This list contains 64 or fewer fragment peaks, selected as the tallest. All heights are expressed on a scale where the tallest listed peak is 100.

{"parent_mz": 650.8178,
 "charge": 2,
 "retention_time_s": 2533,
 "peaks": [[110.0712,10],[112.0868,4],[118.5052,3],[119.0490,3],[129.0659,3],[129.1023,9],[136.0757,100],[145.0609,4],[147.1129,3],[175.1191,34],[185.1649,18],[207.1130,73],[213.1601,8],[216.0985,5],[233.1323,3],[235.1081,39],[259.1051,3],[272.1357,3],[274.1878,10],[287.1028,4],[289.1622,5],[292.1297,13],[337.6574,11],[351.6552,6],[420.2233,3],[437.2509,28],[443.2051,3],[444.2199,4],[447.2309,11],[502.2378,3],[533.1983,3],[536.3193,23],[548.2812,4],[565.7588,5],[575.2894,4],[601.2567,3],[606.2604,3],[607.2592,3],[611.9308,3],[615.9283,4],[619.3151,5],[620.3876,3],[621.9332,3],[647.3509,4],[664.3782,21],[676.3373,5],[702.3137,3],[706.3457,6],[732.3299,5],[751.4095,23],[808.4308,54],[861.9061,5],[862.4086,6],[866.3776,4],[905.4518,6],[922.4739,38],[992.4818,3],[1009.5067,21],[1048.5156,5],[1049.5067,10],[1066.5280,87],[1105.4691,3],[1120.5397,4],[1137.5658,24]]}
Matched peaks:
y1 175.1191
y2 274.1878
y3 437.2509
y4 536.3193
y5 664.3782
y6 751.4095
y7 808.4308
y8 922.4739
y9 1009.5067
y10 1066.5280
y11 1137.5658
b2 235.1081
b3 292.1297
y3-NH3 420.2233
y5-NH3 647.3509
y8-NH3 905.4518
y9-NH3 992.4818
y10-H2O 1048.5156
y10-NH3 1049.5067
y11-NH3 1120.5397
b6-NH3 533.1983
a2 207.1130
AG internal 129.0659
GS internal 145.0609
SQ internal 216.0985
GSN internal 259.1051
R-NH3 immonium 112.0868
Y immonium 136.0757
Potential peptides: {"YAGSNGSQVYVR": "99%"}
Monoisotopic mass: 1299.6208 Da; Mass error: +0.2 ppm; Explained intensity: 78%; Backbone bonds with an ion: 11 of 11; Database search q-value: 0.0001; From protein: CoA ester lyase (GQ588_06385, A0A857DIJ0); Organism: Dehalobacter restrictus; Measured neutral mass: 1299.621 Da

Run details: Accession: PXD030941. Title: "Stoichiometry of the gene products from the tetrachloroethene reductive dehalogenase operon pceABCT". Species: Dehalobacter restrictus. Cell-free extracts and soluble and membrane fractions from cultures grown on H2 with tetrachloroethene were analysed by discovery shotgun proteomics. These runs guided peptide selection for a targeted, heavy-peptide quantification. Protease used: trypsin. Instrument: Orbitrap Exploris 480 (fragmentation by HCD).